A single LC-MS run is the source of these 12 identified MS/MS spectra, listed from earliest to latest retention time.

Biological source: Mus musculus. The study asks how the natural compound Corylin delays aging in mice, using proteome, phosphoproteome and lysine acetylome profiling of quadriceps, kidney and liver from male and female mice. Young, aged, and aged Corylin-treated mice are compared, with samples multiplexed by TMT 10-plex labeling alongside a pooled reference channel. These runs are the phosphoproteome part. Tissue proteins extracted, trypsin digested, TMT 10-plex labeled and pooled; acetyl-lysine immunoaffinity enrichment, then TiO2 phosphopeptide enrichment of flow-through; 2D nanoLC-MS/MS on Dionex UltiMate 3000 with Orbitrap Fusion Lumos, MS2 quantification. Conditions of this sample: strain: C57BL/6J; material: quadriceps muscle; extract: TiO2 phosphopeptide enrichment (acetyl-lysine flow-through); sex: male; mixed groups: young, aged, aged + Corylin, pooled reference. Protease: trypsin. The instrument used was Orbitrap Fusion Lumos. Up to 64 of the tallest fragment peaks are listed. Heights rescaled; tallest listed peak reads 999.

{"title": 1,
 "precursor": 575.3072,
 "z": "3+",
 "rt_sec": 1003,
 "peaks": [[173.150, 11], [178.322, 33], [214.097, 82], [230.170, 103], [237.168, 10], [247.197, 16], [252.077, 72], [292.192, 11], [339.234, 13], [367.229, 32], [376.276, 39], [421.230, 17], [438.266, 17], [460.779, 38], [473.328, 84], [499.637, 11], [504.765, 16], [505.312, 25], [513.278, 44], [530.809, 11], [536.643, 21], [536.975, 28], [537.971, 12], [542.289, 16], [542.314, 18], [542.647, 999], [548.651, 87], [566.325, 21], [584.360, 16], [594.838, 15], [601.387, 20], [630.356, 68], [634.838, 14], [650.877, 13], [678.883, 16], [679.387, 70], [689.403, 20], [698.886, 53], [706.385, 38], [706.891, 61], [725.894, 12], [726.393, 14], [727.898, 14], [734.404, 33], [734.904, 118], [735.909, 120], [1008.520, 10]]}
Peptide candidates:
1) [+229.1629]-HAQAS[+79.9663]YRQPK[+229.1629]: 0.99
Monoisotopic mass: 1722.8972 Da
Explained peaks:
- 230.17: intact tag
- 237.17: y2++
- 339.23: a1
- 367.23: b1
- 376.28: y1
- 438.27: b2
- 460.78: y5++
- 473.33: y2
- 513.28: b7-H3PO4++
- 530.81: y7-H3PO4++
- 542.65: precursor-H3PO4+++
- 566.33: b3
- 584.36: y3-NH3
- 594.84: y8-H3PO4++
- 601.39: y3
- 630.36: y9-H3PO4++
- 706.39: b5-H3PO4

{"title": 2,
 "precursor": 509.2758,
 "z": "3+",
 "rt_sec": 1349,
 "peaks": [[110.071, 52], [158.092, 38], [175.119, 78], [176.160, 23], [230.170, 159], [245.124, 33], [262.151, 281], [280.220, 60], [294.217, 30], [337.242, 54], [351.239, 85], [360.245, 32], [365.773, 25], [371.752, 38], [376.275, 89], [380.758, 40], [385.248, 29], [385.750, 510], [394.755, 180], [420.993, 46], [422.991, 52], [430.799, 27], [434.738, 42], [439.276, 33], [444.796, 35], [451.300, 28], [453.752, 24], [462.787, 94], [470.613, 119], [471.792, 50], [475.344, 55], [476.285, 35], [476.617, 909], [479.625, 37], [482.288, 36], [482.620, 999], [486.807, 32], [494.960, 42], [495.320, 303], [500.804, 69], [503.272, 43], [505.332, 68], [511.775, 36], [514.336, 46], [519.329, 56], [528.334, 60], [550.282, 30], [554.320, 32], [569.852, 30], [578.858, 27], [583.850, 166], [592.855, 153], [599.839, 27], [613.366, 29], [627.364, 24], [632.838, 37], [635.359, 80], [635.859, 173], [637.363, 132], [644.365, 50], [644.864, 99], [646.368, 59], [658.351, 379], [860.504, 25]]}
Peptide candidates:
1) [+229.1629]-K[+229.1629]GGS[+79.9663]PGLESR: 0.99
Monoisotopic mass: 1524.8067 Da
Explained peaks:
- 158.09: y1-NH3
- 175.12: y1
- 230.17: intact tag
- 245.12: y2-NH3
- 262.15: y2
- 294.22: b1++
- 351.24: b3++
- 385.75: b4-H3PO4++
- 434.74: b4++
- 462.79: b6-H3PO4++
- 476.62: precursor-H3PO4+++
- 503.27: precursor-H2O+++
- 511.78: b6++
- 519.33: b7-H3PO4++
- 583.85: b8-H3PO4++
- 627.36: b9-H3PO4++
- 632.84: b8++
- 658.35: y6

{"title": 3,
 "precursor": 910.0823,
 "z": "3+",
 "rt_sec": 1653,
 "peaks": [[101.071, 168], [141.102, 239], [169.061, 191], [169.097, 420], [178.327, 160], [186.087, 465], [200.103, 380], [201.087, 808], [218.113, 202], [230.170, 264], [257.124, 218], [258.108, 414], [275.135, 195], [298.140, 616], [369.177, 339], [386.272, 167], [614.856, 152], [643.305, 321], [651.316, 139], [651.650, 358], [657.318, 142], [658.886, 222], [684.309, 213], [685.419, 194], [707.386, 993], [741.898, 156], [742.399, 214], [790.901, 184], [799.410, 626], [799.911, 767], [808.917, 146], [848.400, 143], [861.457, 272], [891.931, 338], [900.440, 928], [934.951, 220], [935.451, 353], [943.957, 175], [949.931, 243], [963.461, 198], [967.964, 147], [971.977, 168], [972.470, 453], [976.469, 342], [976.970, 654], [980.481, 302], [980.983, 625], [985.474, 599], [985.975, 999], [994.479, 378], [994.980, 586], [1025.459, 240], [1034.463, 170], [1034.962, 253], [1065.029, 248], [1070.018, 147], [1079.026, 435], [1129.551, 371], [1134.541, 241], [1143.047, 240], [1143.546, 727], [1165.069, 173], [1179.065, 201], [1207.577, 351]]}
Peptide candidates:
1) [+229.1629]-RVAEGTVERADS[+79.9663]DSDSTPAEAGQA: 0.95
Monoisotopic mass: 2727.2188 Da
Explained peaks:
- 101.07: immonium Q
- 200.10: y2-H2O
- 201.09: y2-NH3
- 218.11: y2
- 230.17: intact tag
- 257.12: y3-H2O
- 258.11: y3-NH3
- 275.14: y3
- 298.14: internal-PAE
- 369.18: internal-PAEA
- 386.27: b1
- 643.31: y7
- 685.42: b4
- 707.39: b11++
- 741.90: b12-H3PO4++
- 742.40: b12-H3PO4++ 13C
- 799.41: b13-H3PO4++
- 799.91: b13-H3PO4++ 13C
- 848.40: b13++
- 900.44: b15-H3PO4++
- 943.96: b16-H3PO4++
- 994.48: b17-H3PO4++
- 994.98: b17-H3PO4++ 13C
- 1034.46: b17-H2O++
- 1034.96: b17-NH3++
- 1143.05: b20-H3PO4++

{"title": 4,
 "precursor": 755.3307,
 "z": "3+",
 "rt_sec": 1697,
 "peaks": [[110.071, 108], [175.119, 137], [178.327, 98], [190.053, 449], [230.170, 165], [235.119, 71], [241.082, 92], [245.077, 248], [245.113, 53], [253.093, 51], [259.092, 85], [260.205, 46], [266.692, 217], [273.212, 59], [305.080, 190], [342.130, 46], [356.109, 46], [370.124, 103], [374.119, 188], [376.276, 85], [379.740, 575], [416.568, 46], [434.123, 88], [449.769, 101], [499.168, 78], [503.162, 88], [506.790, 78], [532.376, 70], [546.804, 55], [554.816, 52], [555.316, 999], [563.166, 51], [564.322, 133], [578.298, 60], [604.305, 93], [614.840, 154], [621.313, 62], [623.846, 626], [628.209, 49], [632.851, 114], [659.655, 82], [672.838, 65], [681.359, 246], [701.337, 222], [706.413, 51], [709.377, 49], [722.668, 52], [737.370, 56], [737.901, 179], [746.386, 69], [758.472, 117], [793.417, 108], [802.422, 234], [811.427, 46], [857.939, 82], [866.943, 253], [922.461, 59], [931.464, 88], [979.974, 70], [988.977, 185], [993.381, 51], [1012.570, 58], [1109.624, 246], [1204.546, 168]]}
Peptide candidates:
1) [+42.0106]-M[+15.9949]DEEELDHPNAS[+79.9663]PEK[+229.1629]R: 0.99
Monoisotopic mass: 2262.9667 Da
Explained peaks:
- 110.07: immonium H
- 175.12: y1
- 190.05: b1
- 230.17: intact tag
- 235.12: internal-HP
- 241.08: b2-CH4SO
- 245.08: internal-DE
- 253.09: internal-DH
- 259.09: internal-EE
- 266.69: y2++
- 305.08: b2
- 356.11: internal-DEE-H2O
- 370.12: b3-CH4SO
- 374.12: internal-DEE
- 379.74: y4++
- 434.12: b3
- 449.77: y6-H3PO4++
- 499.17: b4-CH4SO
- 503.16: internal-DEEE
- 506.79: y7-H3PO4++
- 532.38: y2
- 555.32: y8-H3PO4++
- 563.17: b4
- 604.31: y8++
- 623.85: y9-H3PO4++
- 628.21: b5-CH4SO
- 672.84: y9++
- 681.36: y10-H3PO4++
- 722.67: precursor-H3PO4+++
- 737.90: y11-H3PO4++
- 758.47: y4
- 802.42: y12-H3PO4++
- 866.94: y13-H3PO4++
- 931.46: y14-H3PO4++
- 988.98: y15-H3PO4++
- 993.38: b8-CH4SO
- 1012.57: y7-H3PO4
- 1109.62: y8-H3PO4

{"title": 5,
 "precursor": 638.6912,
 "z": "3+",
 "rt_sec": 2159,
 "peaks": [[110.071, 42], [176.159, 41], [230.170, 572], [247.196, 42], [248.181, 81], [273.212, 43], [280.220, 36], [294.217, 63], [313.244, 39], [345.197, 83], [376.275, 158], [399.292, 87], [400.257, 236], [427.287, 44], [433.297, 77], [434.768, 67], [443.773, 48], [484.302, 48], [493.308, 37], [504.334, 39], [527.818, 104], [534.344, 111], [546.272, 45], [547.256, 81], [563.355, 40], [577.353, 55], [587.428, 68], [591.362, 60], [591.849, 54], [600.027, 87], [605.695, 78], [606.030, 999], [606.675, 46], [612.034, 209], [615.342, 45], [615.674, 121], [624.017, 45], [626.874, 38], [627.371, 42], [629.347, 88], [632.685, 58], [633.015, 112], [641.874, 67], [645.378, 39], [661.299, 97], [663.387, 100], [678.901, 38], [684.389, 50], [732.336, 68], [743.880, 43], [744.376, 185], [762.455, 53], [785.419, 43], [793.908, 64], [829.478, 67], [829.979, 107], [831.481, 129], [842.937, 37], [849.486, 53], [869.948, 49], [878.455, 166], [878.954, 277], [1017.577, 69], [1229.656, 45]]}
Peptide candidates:
1) [+229.1629]-K[+229.1629]PDS[+79.9663]VSVETGK[+229.1629]: 0.85
2) [+229.1629]-K[+229.1629]PDSVS[+79.9663]VETGK[+229.1629]: 0.15
The fragments leave the site open.
Monoisotopic mass: 1913.0479 Da
Explained peaks for the leading candidate:
- 230.17: intact tag
- 294.22: b1++
- 376.28: y1
- 400.26: b3++
- 433.30: y2
- 434.77: b4-H3PO4++
- 484.30: b5-H3PO4++
- 527.82: b6-H3PO4++
- 534.34: y3
- 577.35: b7-H3PO4++
- 587.43: b1
- 606.03: precursor-H3PO4+++
- 632.69: precursor-H2O+++
- 633.02: precursor-NH3+++
- 641.87: b8-H3PO4++
- 645.38: y4-H2O
- 663.39: y4
- 762.46: y5
- 831.48: y6-H2O
- 849.49: y6
- 1017.58: y8-H3PO4
- 1229.66: y10-H3PO4

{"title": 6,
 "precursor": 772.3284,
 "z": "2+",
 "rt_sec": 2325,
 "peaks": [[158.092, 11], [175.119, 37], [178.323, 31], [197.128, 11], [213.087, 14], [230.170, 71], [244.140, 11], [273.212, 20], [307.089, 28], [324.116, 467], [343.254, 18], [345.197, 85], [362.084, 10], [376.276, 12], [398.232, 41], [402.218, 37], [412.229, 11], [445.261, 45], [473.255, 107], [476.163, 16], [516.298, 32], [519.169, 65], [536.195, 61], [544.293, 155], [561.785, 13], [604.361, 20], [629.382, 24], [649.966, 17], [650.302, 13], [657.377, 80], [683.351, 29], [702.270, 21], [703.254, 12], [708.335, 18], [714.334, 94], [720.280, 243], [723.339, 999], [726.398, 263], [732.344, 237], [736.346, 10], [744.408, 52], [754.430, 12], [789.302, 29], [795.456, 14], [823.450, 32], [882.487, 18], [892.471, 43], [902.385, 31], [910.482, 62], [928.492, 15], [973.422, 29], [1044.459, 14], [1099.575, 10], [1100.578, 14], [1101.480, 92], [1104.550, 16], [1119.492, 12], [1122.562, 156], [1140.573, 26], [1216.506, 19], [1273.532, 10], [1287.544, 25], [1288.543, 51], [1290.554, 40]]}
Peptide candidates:
1) [+229.1629]-DGAALS[+79.9663]PSPDC[+45.9877]R: 0.98
Monoisotopic mass: 1542.6411 Da
Explained peaks:
- 158.09: y1-NH3
- 175.12: y1
- 213.09: internal-PD
- 230.17: intact tag
- 307.09: y2-NH3
- 324.12: y2
- 345.20: b1
- 362.08: internal-PDC[+45.9877]
- 402.22: b2
- 445.26: a3
- 473.26: b3
- 516.30: a4
- 519.17: y4-NH3
- 536.20: y4
- 544.29: b4
- 629.38: a5
- 657.38: b5
- 702.27: y6-H2O
- 703.25: y6-NH3
- 720.28: y6
- 723.34: precursor-H3PO4++
- 726.40: b6-H3PO4
- 789.30: y7-H3PO4
- 823.45: b7-H3PO4
- 902.39: y8-H3PO4
- 910.48: b8-H3PO4
- 973.42: y9-H3PO4
- 1044.46: y10-H3PO4
- 1101.48: y11-H3PO4
- 1122.56: b10-H3PO4

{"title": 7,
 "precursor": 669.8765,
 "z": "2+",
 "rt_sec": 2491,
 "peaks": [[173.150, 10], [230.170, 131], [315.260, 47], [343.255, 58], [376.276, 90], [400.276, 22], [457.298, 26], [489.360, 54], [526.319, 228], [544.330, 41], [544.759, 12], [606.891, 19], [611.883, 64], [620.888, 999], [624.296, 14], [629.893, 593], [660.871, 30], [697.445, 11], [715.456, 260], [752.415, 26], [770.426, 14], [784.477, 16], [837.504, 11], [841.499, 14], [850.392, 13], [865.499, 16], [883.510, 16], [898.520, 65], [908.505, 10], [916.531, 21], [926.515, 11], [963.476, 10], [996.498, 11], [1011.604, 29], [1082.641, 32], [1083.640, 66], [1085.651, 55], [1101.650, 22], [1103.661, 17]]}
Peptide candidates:
1) [+229.1629]-IGGS[+79.9663]PEIK[+229.1629]: 0.99
Monoisotopic mass: 1337.7362 Da
Explained peaks:
- 230.17: intact tag
- 315.26: a1
- 343.26: b1
- 376.28: y1
- 400.28: b2
- 457.30: b3
- 489.36: y2
- 526.32: b4-H3PO4
- 620.89: precursor-H3PO4++
- 624.30: b4
- 660.87: precursor-H2O++
- 697.45: y4-H2O
- 715.46: y4
- 752.42: b6-H3PO4
- 784.48: y5-H3PO4
- 841.50: y6-H3PO4
- 850.39: b6
- 865.50: b7-H3PO4
- 898.52: y7-H3PO4
- 963.48: b7
- 996.50: y7

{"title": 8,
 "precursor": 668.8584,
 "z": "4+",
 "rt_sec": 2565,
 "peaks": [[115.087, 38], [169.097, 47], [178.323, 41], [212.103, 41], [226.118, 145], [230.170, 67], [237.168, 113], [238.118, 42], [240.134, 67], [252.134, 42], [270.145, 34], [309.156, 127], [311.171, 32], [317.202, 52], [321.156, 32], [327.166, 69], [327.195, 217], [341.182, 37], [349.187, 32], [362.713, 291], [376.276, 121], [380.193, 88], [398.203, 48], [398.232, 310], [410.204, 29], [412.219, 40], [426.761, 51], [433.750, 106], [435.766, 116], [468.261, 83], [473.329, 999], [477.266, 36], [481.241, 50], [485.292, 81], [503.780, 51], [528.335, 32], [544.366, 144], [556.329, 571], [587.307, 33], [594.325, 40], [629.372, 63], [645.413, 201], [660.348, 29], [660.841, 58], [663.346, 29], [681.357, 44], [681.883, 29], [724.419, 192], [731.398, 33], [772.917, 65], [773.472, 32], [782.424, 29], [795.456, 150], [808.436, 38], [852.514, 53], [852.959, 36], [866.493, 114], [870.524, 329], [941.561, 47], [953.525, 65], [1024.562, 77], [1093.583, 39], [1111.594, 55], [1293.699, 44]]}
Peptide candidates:
1) [+229.1629]-SPAAPAAASASLS[+79.9663]PATAAPQTAPK[+229.1629]: 0.85
2) [+229.1629]-SPAAPAAASASLSPAT[+79.9663]AAPQTAPK[+229.1629]: 0.10
The fragments leave the site open.
Monoisotopic mass: 2671.3988 Da
Explained peaks for the leading candidate:
- 169.10: internal-PA
- 226.12: internal-PQ
- 230.17: intact tag
- 237.17: y2++
- 240.13: internal-PAA
- 252.13: internal-PAT-H2O
- 270.15: internal-PAT
- 309.16: internal-PQT-H2O
- 311.17: internal-AAPA
- 317.20: b1
- 327.17: internal-PQT
- 341.18: internal-PATA
- 376.28: y1
- 398.20: internal-APQT
- 412.22: internal-PATAA
- 426.76: y6-H2O++
- 435.77: y6++
- 473.33: y2
- 485.29: b3
- 528.34: a4
- 544.37: y3
- 556.33: b4
- 645.41: y4
- 724.42: b6
- 773.47: y5
- 795.46: b7
- 852.51: y6-H2O
- 866.49: b8
- 870.52: y6
- 941.56: y7
- 953.53: b9
- 1024.56: b10
- 1093.58: b11-H2O
- 1111.59: b11
- 1293.70: b13-H3PO4

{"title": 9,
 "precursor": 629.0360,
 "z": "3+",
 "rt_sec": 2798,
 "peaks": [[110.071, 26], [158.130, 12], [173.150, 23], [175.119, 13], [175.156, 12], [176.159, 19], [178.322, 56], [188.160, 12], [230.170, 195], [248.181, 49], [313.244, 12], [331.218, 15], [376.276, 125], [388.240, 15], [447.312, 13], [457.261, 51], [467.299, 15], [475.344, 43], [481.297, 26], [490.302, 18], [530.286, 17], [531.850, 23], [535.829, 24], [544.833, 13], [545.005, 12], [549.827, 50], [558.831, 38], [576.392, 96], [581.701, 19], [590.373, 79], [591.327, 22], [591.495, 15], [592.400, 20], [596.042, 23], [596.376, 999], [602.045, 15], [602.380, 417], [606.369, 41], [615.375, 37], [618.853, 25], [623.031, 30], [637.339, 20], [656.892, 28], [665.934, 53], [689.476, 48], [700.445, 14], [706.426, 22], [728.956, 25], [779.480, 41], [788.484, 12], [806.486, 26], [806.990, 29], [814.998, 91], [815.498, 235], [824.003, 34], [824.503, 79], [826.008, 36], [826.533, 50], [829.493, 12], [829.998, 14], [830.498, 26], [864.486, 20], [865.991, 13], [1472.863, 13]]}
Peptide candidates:
1) [+229.1629]-TGS[+79.9663]FK[+229.1629]HLTVK[+229.1629]: 0.99
Monoisotopic mass: 1884.0843 Da
Explained peaks:
- 110.07: immonium H
- 230.17: intact tag
- 331.22: b1
- 376.28: y1
- 388.24: b2
- 457.26: b3-H3PO4
- 475.34: y2
- 481.30: b5-H3PO4++
- 530.29: b5++
- 549.83: b6-H3PO4++
- 576.39: y3
- 592.40: y6++
- 596.38: precursor-H3PO4+++
- 606.37: b7-H3PO4++
- 623.03: precursor-H2O+++
- 656.89: b8-H3PO4++
- 665.93: y7++
- 689.48: y4
- 700.45: y8-H3PO4++
- 706.43: b9-H3PO4++
- 728.96: y9-H3PO4++
- 826.53: y5

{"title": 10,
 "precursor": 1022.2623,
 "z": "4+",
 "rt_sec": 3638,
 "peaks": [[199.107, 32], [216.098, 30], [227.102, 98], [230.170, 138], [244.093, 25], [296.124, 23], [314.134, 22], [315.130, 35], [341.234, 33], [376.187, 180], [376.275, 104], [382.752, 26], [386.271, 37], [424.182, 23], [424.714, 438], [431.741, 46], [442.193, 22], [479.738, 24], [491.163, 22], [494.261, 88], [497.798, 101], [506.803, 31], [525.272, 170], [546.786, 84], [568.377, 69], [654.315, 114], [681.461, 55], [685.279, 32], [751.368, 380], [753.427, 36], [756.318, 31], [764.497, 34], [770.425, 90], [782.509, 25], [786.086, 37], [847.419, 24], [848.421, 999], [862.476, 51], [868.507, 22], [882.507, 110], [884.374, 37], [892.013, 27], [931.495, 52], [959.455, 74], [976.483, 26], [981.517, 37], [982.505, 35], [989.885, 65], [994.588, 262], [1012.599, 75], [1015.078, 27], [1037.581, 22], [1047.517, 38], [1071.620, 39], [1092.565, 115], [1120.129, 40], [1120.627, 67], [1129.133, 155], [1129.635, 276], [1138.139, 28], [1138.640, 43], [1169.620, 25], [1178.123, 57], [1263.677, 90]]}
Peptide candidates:
1) [+229.1629]-RLS[+79.9663]LTPDPEK[+229.1629]GEPPALDPESQGGEAQPPEC[+45.9877]K[+229.1629]: 0.95
Monoisotopic mass: 4085.0095 Da
Explained peaks:
- 199.11: internal-TP
- 216.10: internal-SQ
- 227.10: internal-PE
- 230.17: intact tag
- 244.09: internal-GGE
- 296.12: internal-TPD-H2O
- 314.13: internal-TPD
- 315.13: internal-GGEA
- 341.23: b4-H3PO4++
- 376.19: y4++
- 376.28: y1
- 386.27: b1
- 424.71: y5++
- 431.74: b5-H2O++
- 442.19: internal-PESQ
- 479.74: y6-H2O++
- 494.26: internal-PPALD
- 497.80: b7-H3PO4++
- 525.27: y2
- 546.79: b7++
- 568.38: b3-H3PO4
- 654.32: y3
- 681.46: b4-H3PO4
- 751.37: y4
- 770.43: internal-PEK[+229.1629]GE
- 782.51: b5-H3PO4
- 848.42: y5
- 862.48: b5-H2O
- 882.51: b12-H3PO4++
- 931.50: b12++
- 959.46: y6-NH3
- 976.48: y6
- 994.59: b7-H3PO4
- 1015.08: b15-H3PO4++
- 1047.52: y7
- 1071.62: b16-H3PO4++
- 1092.57: b7
- 1129.13: b17-H3PO4++
- 1129.64: b17-H3PO4++ 13C
- 1178.12: b17++

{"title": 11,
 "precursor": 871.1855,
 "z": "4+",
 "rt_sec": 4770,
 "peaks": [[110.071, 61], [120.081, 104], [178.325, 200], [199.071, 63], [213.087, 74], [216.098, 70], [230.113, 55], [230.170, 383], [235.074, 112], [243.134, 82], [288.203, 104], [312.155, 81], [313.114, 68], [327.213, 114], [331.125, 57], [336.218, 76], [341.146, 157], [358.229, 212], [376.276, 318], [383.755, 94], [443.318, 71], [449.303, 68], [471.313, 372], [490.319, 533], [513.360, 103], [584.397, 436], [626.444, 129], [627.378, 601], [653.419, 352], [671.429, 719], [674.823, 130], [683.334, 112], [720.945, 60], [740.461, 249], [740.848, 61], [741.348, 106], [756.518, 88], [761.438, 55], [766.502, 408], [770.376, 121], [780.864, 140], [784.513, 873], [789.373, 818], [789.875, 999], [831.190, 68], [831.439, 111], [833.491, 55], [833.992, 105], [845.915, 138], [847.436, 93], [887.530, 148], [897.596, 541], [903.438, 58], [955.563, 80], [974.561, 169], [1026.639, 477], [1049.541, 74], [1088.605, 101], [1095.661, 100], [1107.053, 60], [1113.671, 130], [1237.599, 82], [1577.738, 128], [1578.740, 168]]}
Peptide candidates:
1) [+229.1629]-QIISILESM[+15.9949]SNDTNLPDQC[+45.9877]NSFLHNK[+229.1629]: 0.99
Monoisotopic mass: 3480.7093 Da
Explained peaks:
- 110.07: immonium H
- 120.08: immonium F
- 213.09: internal-PD
- 216.10: internal-TN
- 230.17: intact tag
- 235.07: internal-SM[+15.9949]
- 243.13: internal-LE
- 313.11: internal-NDT-H2O
- 331.13: internal-NDT
- 341.15: internal-PDQ
- 358.23: b1
- 376.28: y1
- 443.32: a2
- 471.31: b2
- 490.32: y2
- 584.40: b3
- 627.38: y3
- 653.42: b4-H2O
- 671.43: b4
- 674.82: y9-NH3++
- 683.33: y9++
- 740.46: y4
- 740.85: y10++
- 741.35: y17+++
- 756.52: a5
- 766.50: b5-H2O
- 780.86: y11-NH3++
- 784.51: b5
- 789.37: y11++
- 789.88: y11++ 13C
- 845.92: y12++
- 887.53: y5
- 897.60: b6
- 974.56: y6
- 1026.64: b7
- 1088.61: y7
- 1095.66: b8-H2O
- 1113.67: b8
- 1237.60: y8
- 1577.74: y11
- 1578.74: y11 13C

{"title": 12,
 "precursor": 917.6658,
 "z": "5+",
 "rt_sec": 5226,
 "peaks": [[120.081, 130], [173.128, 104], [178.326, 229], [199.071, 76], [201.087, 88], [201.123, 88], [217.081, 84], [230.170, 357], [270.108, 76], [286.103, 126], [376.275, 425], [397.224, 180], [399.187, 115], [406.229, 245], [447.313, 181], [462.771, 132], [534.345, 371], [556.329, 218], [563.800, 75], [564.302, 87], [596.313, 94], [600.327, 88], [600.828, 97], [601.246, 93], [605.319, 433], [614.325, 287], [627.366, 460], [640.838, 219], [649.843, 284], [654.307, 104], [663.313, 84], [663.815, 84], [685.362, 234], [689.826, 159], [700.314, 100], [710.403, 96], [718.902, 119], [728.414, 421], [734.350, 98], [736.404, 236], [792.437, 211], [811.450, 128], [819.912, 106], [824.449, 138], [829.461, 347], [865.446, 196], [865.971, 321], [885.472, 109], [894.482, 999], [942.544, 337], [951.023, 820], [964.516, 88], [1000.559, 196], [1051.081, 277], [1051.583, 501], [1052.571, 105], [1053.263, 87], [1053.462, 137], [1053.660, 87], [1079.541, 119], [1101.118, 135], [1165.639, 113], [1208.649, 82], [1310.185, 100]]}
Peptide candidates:
1) [+229.1629]-TGPAATTLS[+79.9663]DTAAAESLVDSSEVTVIGFFK[+229.1629]DVESDSAK[+229.1629]: 0.90
Monoisotopic mass: 4583.3028 Da
Explained peaks:
- 120.08: immonium F
- 173.13: internal-SL-CO
- 199.07: internal-DT-H2O
- 201.09: internal-AE
- 201.12: internal-SL
- 217.08: internal-DT
- 230.17: intact tag
- 376.28: y1
- 447.31: y2
- 534.35: y3
- 556.33: b4
- 627.37: b5
- 710.40: b6-H2O
- 718.90: y9++
- 728.41: b6
- 736.40: y5
- 792.44: y10++
- 811.45: b7-H2O
- 829.46: b7
- 865.45: y6
- 865.97: y11++
- 885.47: y12-H2O++
- 894.48: y12++
- 942.54: b8
- 951.02: y13++
- 964.52: y7
- 1000.56: y14++
- 1051.08: y15++
- 1051.58: y15++ 13C
- 1079.54: y8
- 1208.65: y18++